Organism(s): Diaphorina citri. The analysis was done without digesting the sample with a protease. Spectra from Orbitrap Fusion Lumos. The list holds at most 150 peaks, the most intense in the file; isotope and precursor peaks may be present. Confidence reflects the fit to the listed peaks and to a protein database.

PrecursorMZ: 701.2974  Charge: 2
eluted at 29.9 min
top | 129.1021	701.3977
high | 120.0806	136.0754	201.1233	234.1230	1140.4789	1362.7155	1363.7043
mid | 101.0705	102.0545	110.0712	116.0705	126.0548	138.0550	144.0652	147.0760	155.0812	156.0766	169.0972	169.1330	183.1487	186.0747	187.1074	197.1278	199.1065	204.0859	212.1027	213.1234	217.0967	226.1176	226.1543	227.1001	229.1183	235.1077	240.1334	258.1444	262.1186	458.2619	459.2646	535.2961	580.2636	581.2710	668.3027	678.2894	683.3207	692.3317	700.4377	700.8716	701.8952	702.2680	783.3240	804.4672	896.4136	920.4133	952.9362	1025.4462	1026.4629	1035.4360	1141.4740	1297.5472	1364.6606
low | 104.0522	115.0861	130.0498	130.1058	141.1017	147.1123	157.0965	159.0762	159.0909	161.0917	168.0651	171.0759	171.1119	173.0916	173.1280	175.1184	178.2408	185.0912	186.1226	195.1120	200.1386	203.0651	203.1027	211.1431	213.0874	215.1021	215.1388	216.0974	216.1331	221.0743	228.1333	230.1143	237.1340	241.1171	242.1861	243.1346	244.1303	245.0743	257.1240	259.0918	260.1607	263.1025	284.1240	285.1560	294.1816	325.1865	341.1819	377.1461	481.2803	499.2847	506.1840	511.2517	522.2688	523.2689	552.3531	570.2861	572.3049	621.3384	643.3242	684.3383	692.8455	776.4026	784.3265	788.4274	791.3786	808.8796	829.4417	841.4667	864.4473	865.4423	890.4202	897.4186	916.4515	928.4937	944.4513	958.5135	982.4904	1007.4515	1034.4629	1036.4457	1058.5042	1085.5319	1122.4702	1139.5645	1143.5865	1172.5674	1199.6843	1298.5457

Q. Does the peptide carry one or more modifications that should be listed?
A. No modification to report.

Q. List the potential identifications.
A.
1) NFDEIDRSGFDS	99%

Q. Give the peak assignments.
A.
m/z 234.1230: a2
m/z 1140.4789: y10
m/z 120.0806: immonium F
m/z 1141.4740: y10 M+1
m/z 896.4136: y8
m/z 262.1186: b2
m/z 783.3240: y7
m/z 1025.4462: y9
m/z 668.3027: y6
m/z 102.0545: immonium E
m/z 377.1461: b3
m/z 1007.4515: y9-H2O
m/z 897.4186: y8 M+1
m/z 1034.4629: b9
m/z 1122.4702: y10-H2O
m/z 221.0743: y2
m/z 784.3265: y7 M+1
m/z 203.0651: y2-H2O
m/z 506.1840: b4